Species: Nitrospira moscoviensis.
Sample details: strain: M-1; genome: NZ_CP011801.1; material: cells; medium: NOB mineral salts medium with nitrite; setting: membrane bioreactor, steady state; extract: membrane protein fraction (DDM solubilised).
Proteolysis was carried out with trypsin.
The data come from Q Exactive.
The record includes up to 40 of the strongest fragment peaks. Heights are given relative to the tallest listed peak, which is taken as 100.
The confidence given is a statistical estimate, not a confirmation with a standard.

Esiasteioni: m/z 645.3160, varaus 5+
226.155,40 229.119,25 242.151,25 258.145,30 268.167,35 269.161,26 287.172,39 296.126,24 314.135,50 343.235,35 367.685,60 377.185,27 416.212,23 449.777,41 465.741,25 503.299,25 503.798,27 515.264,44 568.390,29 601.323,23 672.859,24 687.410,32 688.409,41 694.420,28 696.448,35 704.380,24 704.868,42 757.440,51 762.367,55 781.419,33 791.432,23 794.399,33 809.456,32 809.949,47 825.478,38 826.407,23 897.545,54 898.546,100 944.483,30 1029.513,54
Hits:
* HKEGYFPVAPTDTQQDIRTEM(+15.99)ILEMEK: 40%
* HKEGYFPVAPTDTQQDIRTEMILEM(+15.99)EK: 20%
Too few site-determining ions to place the modification firmly.
Peak annotations under the best match: 258.145 y2-H2O, 515.264 b9^2+, 704.868 y11^2+, 762.367 b6, 826.407 y13^2+, 1029.513 b9